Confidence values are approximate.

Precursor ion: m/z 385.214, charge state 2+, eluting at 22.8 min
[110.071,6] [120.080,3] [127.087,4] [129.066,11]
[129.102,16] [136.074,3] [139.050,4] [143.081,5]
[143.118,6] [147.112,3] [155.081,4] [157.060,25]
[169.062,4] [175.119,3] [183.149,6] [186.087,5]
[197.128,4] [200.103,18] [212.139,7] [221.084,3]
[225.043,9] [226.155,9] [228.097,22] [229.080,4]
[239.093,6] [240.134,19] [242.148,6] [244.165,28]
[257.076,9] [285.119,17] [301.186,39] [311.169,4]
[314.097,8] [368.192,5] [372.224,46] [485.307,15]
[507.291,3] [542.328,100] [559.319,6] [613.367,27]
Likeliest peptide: [Formyl]-GAAGIAGPK
Estimated probability: 0.90
PTMs: formylation on the N-terminus
Calculated monoisotopic mass: 768.4130 Da
Explained intensity: 76%
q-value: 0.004
Source protein: Collagen alpha-1(II) chain (COL2A1, P02458)
Protein's organism: Homo sapiens
Interpreted peaks: 147.112: y1; 244.165: y2; 301.186: y3; 372.224: y4; 485.307: y5; 542.328: y6; 613.367: y7; 157.060: b2; 228.097: b3; 285.119: b4; 129.102: y1-H2O; 226.155: y2-H2O; 139.050: b2-H2O; 129.066: a2; 200.103: a3; 127.087: int GP-CO; 143.081: int AA; 155.081: int GP; 242.148: int AGI

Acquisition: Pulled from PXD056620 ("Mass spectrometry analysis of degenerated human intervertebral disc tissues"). Sample from Homo sapiens. The sample: material: intervertebral disc; clinical group: degenerative disc disease. Digest: trypsin. Tandem mass spectra were obtained on Q Exactive HF by means of HCD fragmentation.